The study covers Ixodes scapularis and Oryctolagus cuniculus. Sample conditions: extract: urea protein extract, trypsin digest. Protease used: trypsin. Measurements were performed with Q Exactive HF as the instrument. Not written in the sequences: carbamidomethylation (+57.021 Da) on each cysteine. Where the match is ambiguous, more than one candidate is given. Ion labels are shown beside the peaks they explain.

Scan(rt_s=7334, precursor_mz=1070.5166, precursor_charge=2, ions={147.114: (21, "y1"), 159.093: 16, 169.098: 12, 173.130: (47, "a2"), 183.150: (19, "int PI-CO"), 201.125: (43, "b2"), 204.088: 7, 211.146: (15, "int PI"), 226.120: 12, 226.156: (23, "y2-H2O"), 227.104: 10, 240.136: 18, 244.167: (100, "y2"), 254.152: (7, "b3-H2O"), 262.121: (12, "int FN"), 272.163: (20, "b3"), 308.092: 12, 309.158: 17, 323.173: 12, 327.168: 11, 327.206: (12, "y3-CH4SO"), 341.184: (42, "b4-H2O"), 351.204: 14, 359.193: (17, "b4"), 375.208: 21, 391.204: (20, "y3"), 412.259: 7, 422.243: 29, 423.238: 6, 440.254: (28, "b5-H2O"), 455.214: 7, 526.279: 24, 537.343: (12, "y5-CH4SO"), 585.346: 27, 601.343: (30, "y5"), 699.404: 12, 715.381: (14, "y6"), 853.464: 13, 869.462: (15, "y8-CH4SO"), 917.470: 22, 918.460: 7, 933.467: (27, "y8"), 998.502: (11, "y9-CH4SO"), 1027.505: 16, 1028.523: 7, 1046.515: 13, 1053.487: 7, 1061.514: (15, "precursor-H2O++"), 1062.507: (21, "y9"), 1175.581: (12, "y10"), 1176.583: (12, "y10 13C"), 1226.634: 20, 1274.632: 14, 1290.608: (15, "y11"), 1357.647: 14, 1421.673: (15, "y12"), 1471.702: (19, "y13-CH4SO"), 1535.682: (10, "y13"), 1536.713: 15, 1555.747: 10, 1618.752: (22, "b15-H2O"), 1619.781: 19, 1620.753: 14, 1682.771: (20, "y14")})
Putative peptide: SIASVFNMDLEAM(ox)NPIM(ox)PK (fairly confident, 95%)
PTMs: oxidation on M13 and oxidation on M17
Monoisotopic mass: 2139.0050 Da
Error: +6.4 ppm
Explained intensity: 60%
Bonds covered: 15 of 18
Protein's organism: Ixodes scapularis
Neutral mass: 2139.019 Da